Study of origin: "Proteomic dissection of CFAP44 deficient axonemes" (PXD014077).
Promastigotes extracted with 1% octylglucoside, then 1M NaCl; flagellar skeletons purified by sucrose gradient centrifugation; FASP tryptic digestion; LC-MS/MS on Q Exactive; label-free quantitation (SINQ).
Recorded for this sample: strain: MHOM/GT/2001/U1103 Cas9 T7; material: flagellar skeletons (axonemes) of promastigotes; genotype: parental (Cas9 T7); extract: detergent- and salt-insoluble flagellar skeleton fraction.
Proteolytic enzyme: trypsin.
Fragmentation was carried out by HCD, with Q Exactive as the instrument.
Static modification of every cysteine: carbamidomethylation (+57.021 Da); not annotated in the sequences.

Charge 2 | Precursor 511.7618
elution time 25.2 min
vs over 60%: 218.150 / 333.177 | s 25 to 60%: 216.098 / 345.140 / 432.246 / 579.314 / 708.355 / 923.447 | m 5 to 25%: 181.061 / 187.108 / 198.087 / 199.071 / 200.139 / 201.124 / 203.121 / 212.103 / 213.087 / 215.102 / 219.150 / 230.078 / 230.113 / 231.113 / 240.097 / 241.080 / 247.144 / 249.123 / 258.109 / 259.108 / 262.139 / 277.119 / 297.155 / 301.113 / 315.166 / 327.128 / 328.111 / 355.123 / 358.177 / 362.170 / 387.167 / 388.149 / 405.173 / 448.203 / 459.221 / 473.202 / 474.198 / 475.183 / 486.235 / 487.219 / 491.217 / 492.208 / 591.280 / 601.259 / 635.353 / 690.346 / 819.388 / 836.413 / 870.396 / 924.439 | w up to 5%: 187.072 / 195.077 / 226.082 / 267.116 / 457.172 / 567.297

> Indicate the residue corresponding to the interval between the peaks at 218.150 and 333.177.
The separation is 115.027, consistent with aspartate (D) at residue mass 115.027.

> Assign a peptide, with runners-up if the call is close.
VSQEFVDAK 0.99

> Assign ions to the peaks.
218.150 is y2+, 333.177 is y3+, 432.246 is y4+, 579.314 is y5+, 708.355 is y6+, 836.413 is y7+, 923.447 is y8+, 187.108 is b2+, 315.166 is b3+, 591.280 is b5+, 690.346 is b6+, 200.139 is y2-H2O+, 201.124 is y2-NH3+, 819.388 is y7-NH3+, 297.155 is b3-H2O+, 187.072 is int. DA, 198.087 is int. SQ-H2O, 215.102 is int. VD, 216.098 is int. SQ, 219.150 is int. FV-CO, 230.113 is int. QE-CO, 240.097 is int. QE-H2O, 247.144 is int. FV, 249.123 is int. EF-CO, 258.109 is int. QE, 259.108 is int. EF-H2O, 277.119 is int. EF, 327.128 is int. SQE-H2O, 345.140 is int. SQE, 362.170 is int. FVD, 491.217 is int. EFVD, 492.208 is int. SQEF